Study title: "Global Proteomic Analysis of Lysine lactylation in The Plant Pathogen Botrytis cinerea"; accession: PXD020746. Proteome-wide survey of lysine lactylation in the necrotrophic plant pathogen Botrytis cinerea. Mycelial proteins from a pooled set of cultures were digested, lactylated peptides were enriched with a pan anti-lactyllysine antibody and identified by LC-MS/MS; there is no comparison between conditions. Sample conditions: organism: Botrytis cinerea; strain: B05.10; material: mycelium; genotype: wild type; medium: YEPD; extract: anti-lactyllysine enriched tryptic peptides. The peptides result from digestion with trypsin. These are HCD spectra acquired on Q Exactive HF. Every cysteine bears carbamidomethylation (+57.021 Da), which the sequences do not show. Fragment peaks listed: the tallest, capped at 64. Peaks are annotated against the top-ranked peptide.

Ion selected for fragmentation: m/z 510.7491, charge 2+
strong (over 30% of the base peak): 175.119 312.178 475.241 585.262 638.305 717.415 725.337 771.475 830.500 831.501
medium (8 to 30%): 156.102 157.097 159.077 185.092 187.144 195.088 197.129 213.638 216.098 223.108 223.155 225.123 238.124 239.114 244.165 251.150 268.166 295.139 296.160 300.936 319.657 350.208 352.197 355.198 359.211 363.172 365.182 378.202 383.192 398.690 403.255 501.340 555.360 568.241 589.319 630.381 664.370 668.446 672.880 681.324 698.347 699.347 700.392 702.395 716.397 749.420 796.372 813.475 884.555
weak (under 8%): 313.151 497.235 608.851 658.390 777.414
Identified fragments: [(175.12, "y1"), (197.13, "a2"), (225.12, "b2"), (268.17, "a3"), (296.16, "b3"), (312.18, "y2"), (319.66, "y4 2+"), (355.20, "a4"), (363.17, "y5 2+"), (365.18, "b4-H2O"), (383.19, "b4"), (398.69, "y6 2+"), (475.24, "y3"), (638.31, "y4"), (725.34, "y5"), (796.37, "y6")]
ID: (-17.03)-QLASYYHR
Confidence in the match: almost certain, 99%
PTMs: cyclisation to pyroglutamate on the N-terminus
Backbone bonds with an ion: 6 of 7
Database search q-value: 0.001
Order not fixed by the main ion series: Q1-L2